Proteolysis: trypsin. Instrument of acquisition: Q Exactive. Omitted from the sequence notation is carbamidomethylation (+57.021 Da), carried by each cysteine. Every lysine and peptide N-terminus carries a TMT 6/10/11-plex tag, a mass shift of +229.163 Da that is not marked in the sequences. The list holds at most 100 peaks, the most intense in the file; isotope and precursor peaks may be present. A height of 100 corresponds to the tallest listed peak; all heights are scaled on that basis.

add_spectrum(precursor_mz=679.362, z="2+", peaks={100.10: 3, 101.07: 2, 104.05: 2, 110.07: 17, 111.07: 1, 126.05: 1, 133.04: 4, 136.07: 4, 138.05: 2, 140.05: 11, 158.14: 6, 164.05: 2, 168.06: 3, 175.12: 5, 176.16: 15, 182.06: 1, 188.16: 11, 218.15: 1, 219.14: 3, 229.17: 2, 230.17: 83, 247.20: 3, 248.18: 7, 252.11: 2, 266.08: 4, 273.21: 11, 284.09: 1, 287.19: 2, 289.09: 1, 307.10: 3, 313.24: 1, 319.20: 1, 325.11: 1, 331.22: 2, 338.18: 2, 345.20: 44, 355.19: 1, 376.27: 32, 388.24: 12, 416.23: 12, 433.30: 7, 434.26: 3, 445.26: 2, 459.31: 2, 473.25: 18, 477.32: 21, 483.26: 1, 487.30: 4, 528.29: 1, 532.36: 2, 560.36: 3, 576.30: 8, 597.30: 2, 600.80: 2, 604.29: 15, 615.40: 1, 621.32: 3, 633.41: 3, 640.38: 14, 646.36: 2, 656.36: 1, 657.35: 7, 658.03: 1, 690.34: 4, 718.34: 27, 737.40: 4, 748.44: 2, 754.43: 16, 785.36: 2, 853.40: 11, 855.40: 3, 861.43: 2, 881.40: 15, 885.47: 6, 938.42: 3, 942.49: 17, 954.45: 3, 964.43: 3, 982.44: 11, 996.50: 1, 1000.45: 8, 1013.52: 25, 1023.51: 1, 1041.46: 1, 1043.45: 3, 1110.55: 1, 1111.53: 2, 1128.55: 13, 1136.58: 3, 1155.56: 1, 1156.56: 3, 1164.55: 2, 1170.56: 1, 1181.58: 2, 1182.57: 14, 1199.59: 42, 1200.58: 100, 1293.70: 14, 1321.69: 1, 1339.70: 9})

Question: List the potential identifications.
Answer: DAGMNYTK [0.99]

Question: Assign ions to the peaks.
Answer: {"104.05": "imm. M", "136.07": "imm. Y", "230.17": "cleaved tag", "345.20": "b1", "376.27": "y1", "388.24": "a2", "416.23": "b2", "445.26": "a3", "459.31": "y2-H2O", "473.25": "b3", "477.32": "y2", "576.30": "a4", "604.29": "b4", "640.38": "y3", "690.34": "a5", "718.34": "b5", "737.40": "y4-NH3", "754.43": "y4", "853.40": "a6", "881.40": "b6", "885.47": "y5", "942.49": "y6", "954.45": "a7", "964.43": "b7-H2O", "982.44": "b7", "996.50": "y7-NH3", "1013.52": "y7"}

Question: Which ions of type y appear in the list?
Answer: y1, y2, y3, y4, y5, y6 and y7.

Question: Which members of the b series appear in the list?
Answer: b1, b2, b3, b4, b5, b6 and b7.

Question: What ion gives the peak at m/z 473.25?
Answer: The ion at m/z 473.25 is b3, corresponding to the first 3 residues (DAG), charge 1+.